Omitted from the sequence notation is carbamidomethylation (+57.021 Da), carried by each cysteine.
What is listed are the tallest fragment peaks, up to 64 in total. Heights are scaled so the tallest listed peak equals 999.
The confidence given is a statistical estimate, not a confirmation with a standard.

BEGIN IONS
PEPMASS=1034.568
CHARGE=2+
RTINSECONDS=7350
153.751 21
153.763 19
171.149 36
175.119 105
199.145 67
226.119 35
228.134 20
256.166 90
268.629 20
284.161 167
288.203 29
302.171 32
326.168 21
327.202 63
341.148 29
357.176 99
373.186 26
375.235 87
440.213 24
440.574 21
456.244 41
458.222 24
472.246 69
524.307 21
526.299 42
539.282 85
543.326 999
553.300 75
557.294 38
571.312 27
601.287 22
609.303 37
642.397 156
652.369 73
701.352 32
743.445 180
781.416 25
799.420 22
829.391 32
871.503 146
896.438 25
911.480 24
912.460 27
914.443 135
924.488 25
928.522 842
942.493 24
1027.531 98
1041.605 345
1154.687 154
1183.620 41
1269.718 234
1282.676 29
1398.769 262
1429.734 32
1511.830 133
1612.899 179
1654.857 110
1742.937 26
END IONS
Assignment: VVGAETLEDLIGQTVPASIR (99%)
Monoisotopic mass: 2067.1212 Da
Intensity explained: 82%
Cleavages seen: 17 of 19
From protein: Glycine dehydrogenase (decarboxylating) (gcvP, A1B4J2)
Protein positions: 33-52
Stretches of unproven order: P16-A17
Peak annotations: 175.119 (y1); 288.203 (y2); 375.235 (y3); 543.326 (y5); 642.397 (y6); 743.445 (y7); 871.503 (y8); 928.522 (y9); 1041.605 (y10); 1154.687 (y11); 1269.718 (y12); 1398.769 (y13); 1511.830 (y14); 1612.899 (y15); 199.145 (b2); 256.166 (b3); 327.202 (b4); 456.244 (b5); 557.294 (b6); 799.420 (b8); 914.443 (b9); 1027.531 (b10); 526.299 (y5-NH3); 539.282 (b6-H2O); 652.369 (b7-H2O); 781.416 (b8-H2O); 896.438 (b9-H2O); 171.149 (a2); 228.134 (internal VGA); 357.176 (internal VGAE)
Probable second peptide in the scan: STILPQFVGLTFGVYNGQK [z=2] - 302.171 (b3); 609.303 (y5); 912.460 (y8); 1183.620 (y11); 1282.676 (y12); 1654.857 (y15)

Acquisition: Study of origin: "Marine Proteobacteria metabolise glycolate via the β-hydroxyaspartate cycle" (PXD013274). Species: Paracoccus denitrificans PD1222. Sample conditions: strain: PD1222; material: cells; time: mid-exponential phase; extract: SDS lysate, tryptic peptides (SP3). Enzyme: trypsin. Analysis was carried out on Q Exactive.